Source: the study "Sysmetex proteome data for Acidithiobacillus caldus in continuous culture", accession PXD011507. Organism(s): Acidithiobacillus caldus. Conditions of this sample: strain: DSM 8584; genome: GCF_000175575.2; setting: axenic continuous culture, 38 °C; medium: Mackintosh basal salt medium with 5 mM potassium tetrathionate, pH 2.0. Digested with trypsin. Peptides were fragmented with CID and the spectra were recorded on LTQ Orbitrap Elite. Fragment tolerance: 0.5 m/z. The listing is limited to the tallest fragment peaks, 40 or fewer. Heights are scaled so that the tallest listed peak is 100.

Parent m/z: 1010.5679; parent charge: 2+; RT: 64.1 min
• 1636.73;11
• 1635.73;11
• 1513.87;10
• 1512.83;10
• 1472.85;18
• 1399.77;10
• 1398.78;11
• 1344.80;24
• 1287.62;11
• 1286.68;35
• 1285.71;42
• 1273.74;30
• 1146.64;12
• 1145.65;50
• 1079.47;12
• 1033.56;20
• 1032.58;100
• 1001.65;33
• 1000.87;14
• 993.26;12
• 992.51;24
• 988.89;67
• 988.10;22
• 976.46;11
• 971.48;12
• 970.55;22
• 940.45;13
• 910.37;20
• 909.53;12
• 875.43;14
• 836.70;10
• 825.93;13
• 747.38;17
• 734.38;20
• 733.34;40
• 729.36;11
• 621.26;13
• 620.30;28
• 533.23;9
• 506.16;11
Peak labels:
1032.58	y9
1145.65	y10 +L
1273.74	y11 +K
1344.80	y12 +A
1472.85	y14 +GA
747.38	b8
875.43	b9 +K
1512.83	b15
1398.78	y13-NH3
729.36	b8-H2O
970.55	b10-H2O
1001.65	precursor-H2O++
1033.56	y9 isotope
1146.64	y10 isotope
1399.77	y13-NH3 isotope
1513.87	b15 isotope
Top hit: EAFSLGAAKLPVQTVFVSR [high, 90%]
Modified residues: none
Calculated monoisotopic mass: 2019.1153 Da
Precursor error: +2.9 ppm
Species: Acidithiobacillus caldus
Order not fixed by the main ion series: E1-L5, G6-A7, P11-V15, F16-R19